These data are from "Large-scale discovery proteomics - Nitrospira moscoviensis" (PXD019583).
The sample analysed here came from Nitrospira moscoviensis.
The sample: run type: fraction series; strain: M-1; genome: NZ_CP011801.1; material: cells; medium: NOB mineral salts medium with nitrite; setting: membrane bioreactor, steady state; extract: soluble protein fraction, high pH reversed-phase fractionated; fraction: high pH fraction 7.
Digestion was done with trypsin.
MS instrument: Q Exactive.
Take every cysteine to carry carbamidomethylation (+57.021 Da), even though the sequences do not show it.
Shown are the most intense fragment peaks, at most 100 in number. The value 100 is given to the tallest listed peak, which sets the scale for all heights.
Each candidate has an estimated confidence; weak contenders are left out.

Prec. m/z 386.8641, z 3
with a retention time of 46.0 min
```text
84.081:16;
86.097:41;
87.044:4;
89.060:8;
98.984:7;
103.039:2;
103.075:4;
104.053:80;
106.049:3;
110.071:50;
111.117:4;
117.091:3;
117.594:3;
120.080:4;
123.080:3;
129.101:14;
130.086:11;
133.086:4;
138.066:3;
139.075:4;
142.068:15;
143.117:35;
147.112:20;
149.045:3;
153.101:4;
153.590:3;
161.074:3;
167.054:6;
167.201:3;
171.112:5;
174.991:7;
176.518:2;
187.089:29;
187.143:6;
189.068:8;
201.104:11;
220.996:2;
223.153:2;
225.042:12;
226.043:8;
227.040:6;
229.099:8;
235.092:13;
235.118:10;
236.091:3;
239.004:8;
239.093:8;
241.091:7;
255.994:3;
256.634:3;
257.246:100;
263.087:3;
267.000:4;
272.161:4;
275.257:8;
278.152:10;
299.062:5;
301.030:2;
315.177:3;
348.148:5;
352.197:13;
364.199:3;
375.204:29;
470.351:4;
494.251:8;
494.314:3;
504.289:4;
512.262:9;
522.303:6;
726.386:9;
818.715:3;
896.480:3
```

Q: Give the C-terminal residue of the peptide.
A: Lysine (K).

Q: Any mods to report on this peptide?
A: No reportable modification.

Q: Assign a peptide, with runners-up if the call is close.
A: MMGLTLHPMK 0.99

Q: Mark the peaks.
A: 104.053 [imm(M)], 110.071 [imm(H)], 86.097 [imm(L/I)], 375.204 [y3+], 147.112 [y1+], 84.081 [imm(K-NH3)], 129.101 [y1-H2O+], 235.092 [a2+], 352.197 [internal TLH], 130.086 [y1-NH3+], 278.152 [y2+], 512.262 [y4+], 726.386 [y6+], 494.251 [y4-H2O+], 272.161 [internal GLT], 263.087 [b2+], 256.634 [y4++]

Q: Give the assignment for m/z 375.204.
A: The ion observed at m/z 375.204 is y3+. It represents the last 3 residues (PMK), charge 1+.

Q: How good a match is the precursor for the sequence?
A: Compared with the calculated m/z (386.8659), the error amounts to -4.7 ppm.